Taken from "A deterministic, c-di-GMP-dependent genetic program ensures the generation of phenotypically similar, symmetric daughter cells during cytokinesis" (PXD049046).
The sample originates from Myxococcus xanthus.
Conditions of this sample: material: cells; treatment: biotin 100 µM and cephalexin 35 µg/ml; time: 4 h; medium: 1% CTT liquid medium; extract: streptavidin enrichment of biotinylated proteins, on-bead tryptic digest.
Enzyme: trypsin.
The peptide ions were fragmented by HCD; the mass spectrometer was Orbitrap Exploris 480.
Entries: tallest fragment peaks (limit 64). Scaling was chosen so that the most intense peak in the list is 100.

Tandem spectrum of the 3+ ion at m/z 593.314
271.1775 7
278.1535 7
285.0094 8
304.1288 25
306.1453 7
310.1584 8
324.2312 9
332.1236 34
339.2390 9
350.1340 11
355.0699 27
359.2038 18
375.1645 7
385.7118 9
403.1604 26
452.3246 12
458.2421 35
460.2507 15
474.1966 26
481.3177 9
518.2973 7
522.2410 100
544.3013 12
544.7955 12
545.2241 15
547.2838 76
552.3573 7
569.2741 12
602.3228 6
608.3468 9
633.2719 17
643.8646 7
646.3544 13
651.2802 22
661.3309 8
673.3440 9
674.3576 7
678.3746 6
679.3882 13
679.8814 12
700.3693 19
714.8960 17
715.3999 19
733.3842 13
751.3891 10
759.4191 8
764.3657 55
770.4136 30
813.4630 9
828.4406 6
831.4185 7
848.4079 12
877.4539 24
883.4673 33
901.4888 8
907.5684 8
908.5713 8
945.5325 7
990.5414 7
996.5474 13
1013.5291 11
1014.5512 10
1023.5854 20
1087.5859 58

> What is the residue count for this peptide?
Residues: 16.

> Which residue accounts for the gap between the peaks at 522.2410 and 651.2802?
gap=129.0392; residue=glutamate (E); residue mass=129.0426

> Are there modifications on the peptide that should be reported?
Yes. Modification list: oxidation on M14.

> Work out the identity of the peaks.
278.1535 = y2, 522.2410 = y4, 651.2802 = y5, 764.3657 = y6, 877.4539 = y7, 990.5414 = y8, 1087.5859 = y9, 544.3013 = y9^2+, 608.3468 = y10^2+, 643.8646 = y11^2+, 679.3882 = y12^2+, 714.8960 = y13^2+, 350.1340 = b3, 901.4888 = b9, 1014.5512 = b10, 458.2421 = y4-64, 633.2719 = y5-18, 700.3693 = y6-64, 1023.5854 = y9-64, 332.1236 = b3-18, 403.1604 = b4-18, 474.1966 = b5-18, 883.4673 = b9-18, 996.5474 = b10-18, 271.1775 = internal-AAK, 306.1453 = internal-YAA, 324.2312 = internal-PII, 339.2390 = internal-KPI, 452.3246 = internal-KPII, 715.3999 = y13^2+ M+1

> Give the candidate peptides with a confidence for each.
#1 EGYAAAKPIILEPM[+15.9949]MK | very likely, 85%
#2 EGYAAAKPIILEPMM[+15.9949]K | long shot, 10%